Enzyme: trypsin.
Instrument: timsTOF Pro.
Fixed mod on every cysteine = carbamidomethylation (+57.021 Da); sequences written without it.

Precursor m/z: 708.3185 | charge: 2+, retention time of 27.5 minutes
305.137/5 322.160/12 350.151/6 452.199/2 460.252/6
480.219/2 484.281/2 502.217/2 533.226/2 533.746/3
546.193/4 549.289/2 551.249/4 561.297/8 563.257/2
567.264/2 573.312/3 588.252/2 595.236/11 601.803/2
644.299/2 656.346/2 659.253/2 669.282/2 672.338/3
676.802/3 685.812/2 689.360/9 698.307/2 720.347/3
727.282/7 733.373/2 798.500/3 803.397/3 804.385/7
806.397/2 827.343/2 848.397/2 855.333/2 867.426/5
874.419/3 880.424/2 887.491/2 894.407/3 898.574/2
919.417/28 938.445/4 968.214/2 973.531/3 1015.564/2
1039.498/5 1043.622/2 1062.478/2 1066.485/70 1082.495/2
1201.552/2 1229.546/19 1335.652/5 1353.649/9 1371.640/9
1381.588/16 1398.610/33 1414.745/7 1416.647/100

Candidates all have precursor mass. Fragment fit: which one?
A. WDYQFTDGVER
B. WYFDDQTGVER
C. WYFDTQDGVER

Candidate B, WYFDDQTGVER. In terms of matched b and y ions, the counts are 2 for A, 11 for B and 7 for C.

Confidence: almost certain
Annotation:
322.160  a(2)
350.151  b(2)
460.252  y(4)
533.746  y(9)^2+
561.297  y(5)
672.338  y(6)-NH3
689.360  y(6)
727.282  b(5)
804.385  y(7)
827.343  a(6)
855.333  b(6)
919.417  y(8)
1066.485  y(9)
1229.546  y(10)